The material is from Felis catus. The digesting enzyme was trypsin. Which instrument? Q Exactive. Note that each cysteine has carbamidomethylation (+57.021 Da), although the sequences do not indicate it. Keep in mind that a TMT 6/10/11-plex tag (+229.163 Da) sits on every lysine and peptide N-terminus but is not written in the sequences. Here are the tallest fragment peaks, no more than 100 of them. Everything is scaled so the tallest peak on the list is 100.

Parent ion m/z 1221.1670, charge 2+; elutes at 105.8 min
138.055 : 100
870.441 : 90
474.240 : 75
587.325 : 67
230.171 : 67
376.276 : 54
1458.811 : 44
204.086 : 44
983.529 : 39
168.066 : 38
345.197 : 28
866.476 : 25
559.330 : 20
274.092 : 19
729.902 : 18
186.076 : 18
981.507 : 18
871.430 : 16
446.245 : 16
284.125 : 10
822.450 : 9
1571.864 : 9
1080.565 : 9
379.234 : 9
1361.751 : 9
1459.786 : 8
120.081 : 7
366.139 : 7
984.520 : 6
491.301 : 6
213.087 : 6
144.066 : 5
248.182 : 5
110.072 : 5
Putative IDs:
1. DELPADLPPLAVDFVEDK | 99%
Modified residues: only the fixed ones | Formula: C106[13C]8H179N21[15N]2O35 | Calculated monoisotopic mass: 2440.3143 Da | Matched intensity: 68% | Protein: Albumin (ALB, P49064) | Species: Felis catus | Neutral mass: 2440.319 Da | Residues the ladder does not order: P4-D6, P9-A11, F14-E16
Interpreted peaks: 120.081 [Imm-F], 230.171 [whole tag], 284.125 [PAD internal], 345.197 [b1], 376.276 [y1], 379.234 [PPLA internal], 446.245 [a2], 474.240 [b2], 491.301 [y2], 559.330 [a3], 587.325 [b3], 729.902 [y11^2], 866.476 [y5], 870.441 [b6], 981.507 [y6], 983.529 [b7], 1080.565 [b8], 1361.751 [b11], 1458.811 [y11], 1571.864 [y12]